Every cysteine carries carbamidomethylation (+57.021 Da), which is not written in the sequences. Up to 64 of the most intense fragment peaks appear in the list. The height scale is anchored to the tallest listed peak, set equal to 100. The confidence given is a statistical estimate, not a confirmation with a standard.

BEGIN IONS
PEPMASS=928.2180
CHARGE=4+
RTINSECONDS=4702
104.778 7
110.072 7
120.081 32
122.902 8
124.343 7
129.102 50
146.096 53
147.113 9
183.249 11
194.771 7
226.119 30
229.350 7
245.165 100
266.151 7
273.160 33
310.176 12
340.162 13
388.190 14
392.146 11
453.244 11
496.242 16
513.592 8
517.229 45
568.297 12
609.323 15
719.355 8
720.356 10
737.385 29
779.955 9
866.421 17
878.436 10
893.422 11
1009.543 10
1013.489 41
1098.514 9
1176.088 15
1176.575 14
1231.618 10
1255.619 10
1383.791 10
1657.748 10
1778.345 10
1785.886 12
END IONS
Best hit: (+26)-VFDEFKPLVEEPQNLIKQNCELFEQLGEYK, uncertain
Peak annotations: 120.081 (imm F); 129.102 (y1-H2O); 147.113 (y1); 226.119 (internal-PQ); 245.165 (a2); 273.160 (b2); 310.176 (y2); 340.162 (internal-PQN); 388.190 (b3); 392.146 (internal-FDE); 453.244 (internal-PQNL); 496.242 (y4); 517.229 (b4); 568.297 (internal-PLVEE); 609.323 (y5); 720.356 (y6-NH3); 737.385 (y6); 866.421 (y7); 893.422 (y14(2+)); 1013.489 (y8); 1176.088 (y19(2+)); 1231.618 (y20-H2O(2+)); 1255.619 (y10); 1657.748 (y13)

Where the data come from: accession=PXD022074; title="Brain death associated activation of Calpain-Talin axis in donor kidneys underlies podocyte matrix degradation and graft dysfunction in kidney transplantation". Species sampled: Homo sapiens. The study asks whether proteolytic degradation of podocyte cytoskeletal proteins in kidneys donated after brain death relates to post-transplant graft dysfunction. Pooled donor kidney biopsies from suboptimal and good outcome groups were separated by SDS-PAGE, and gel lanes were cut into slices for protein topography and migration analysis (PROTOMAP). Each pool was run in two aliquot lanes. Conditions of this sample: run type: fraction series; material: kidney cortex biopsy, pooled; fraction: gel slice 11. Digestion enzyme: trypsin. Instrument used: Q Exactive HF.